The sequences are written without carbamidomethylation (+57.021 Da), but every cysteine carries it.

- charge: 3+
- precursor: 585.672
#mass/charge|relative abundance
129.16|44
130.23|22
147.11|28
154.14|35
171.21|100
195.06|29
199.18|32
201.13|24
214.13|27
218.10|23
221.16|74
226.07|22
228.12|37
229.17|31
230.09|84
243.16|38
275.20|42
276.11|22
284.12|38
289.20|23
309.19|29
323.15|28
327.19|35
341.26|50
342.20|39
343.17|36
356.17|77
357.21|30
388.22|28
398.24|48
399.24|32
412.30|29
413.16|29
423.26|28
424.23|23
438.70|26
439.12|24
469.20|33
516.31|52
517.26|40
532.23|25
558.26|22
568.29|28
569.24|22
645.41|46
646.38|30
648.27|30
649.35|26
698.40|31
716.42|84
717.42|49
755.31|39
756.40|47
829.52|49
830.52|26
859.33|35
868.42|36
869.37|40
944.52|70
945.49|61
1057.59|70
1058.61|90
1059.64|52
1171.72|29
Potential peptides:
1) TQLNQILDLAEAGIKK, secure, 99%
PTMs: none | Theoretical neutral mass: 1753.9938 Da | Intensity explained: 29% | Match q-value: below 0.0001 | Protein match: Ribonuclease PH (rph, Q113J5) | Order not shown by the fragments: T1-Q2, L3-I6, A12-G13
Identified fragments: 147.11 y1, 275.20 y2, 388.22 y3, 516.31 y5, 645.41 y6, 323.15 y6^2+, 716.42 y7, 829.52 y8, 944.52 y9, 1057.59 y10, 230.09 b2, 698.40 b6, 439.12 b4-18, 568.29 b5-17, 717.42 y7 M+1, 830.52 y8 M+1

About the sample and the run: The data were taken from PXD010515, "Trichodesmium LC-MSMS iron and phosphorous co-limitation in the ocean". The sample derives from Trichodesmium erythraeum IMS101. The sample: strain: IMS101. Proteins were proteolysed with trypsin. Mass spectrometer: Orbitrap Fusion. Low-resolution MS/MS; allow 0.5 m/z on fragment masses.